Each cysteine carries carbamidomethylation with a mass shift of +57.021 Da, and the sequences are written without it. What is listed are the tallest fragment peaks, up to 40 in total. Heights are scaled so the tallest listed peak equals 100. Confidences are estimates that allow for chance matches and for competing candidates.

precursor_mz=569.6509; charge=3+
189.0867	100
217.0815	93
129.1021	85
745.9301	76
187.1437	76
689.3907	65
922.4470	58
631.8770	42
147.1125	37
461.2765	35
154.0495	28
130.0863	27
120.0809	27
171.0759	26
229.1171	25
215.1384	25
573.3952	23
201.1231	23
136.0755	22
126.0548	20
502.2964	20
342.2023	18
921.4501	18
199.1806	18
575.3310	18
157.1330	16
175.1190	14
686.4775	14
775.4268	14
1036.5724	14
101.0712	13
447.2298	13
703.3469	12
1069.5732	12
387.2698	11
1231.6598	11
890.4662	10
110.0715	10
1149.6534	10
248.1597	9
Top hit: SEIDLLDIRTEFKK
Conf.: confident
Chemical formula: C76H127N19O25; Error: +3.4 ppm; Cleavages seen: 7 of 13; Organism: Homo sapiens; Neutral mass: 1705.931 Da; Order not fixed by the main ion series: S1-E2, I8-K13
Annotation: Imm-F = 120.0809; y1-H2O = 129.1021; y1-NH3 = 130.0863; y1 = 147.1125; a2 = 189.0867; int. ID-CO = 201.1231; b2 = 217.0815; int. ID = 229.1171; int. IDL = 342.2023; y7++ = 461.2765; y9++ = 575.3310; y10++ = 631.8770; y11++ = 689.3907; y12++ = 745.9301; y8 = 1036.5724; y9 = 1149.6534

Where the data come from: Organism(s): Homo sapiens. Experimental condition: material: cell line; strain: OVCA433. Peptides were generated by digestion with trypsin. Method used for fragmentation: HCD.